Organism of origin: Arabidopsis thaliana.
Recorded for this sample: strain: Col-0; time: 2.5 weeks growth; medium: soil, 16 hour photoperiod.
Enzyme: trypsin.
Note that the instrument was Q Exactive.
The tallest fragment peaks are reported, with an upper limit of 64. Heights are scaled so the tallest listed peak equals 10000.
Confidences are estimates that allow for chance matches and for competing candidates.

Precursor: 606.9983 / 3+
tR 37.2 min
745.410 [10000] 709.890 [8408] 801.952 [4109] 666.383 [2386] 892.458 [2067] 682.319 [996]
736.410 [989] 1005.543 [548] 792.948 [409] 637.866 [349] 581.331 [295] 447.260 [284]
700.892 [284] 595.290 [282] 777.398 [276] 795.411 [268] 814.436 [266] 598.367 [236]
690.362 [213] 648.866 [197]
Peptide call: DTLASGLRIPLSGSFER
Match probability: 99%
Elemental formula: C79H131N23O26; Monoisotopic mass: 1817.9636 Da; Error: +5.2 ppm; Share of listed intensity explained: 97%; Bonds covered: 11 of 16; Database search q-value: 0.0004; Residues whose order the peaks leave open: D1-T2, G13-R17
What each peak is:
- 595.290: y5
- 682.319: y6 +S
- 795.411: y7 +L
- 892.458: y8 +P
- 1005.543: y9 +I
- 581.331: y10(2+) +R
- 637.866: y11(2+) +L
- 666.383: y12(2+) +G
- 709.890: y13(2+) +S
- 745.410: y14(2+) +A
- 801.952: y15(2+) +L
- 814.436: b8
- 777.398: y7-18
- 700.892: y13-18(2+)
- 736.410: y14-18(2+)
- 792.948: y15-18(2+)